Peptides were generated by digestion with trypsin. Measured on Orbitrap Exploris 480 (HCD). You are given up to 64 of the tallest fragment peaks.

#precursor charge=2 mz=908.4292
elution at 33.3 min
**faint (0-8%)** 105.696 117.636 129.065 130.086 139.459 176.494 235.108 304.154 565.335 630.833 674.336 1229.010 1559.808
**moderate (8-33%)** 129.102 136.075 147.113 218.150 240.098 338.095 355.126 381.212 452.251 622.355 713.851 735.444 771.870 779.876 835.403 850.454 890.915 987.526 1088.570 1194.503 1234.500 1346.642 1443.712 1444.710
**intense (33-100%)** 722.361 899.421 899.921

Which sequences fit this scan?
EQDPSGNTHDIGLAYAK
Estimated probability: 0.99

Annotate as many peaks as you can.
{"129.102": "y1-H2O", "130.086": "y1-NH3", "136.075": "immonium Y", "147.113": "y1", "218.150": "y2", "235.108": "internal AY", "240.098": "b2-H2O", "355.126": "b3-H2O", "381.212": "y3", "452.251": "y4", "565.335": "y5", "622.355": "y6", "713.851": "y14-NH3++", "722.361": "y14++", "735.444": "y7", "779.876": "y15++", "835.403": "y16-NH3++", "850.454": "y8", "899.421": "parent-H2O++", "899.921": "parent-NH3++", "987.526": "y9", "1088.570": "y10", "1194.503": "b11", "1234.500": "b12-NH3", "1443.712": "y14", "1444.710": "y14 isotope"}

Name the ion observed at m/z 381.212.
The ion at m/z 381.212 is y3, corresponding to the last 3 residues (YAK), charge 1+.

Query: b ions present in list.
b11.

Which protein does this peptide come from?
Ketol-acid reductoisomerase (NADP(+)) (ilvC, A0A4P9C686), residues 154 to 170.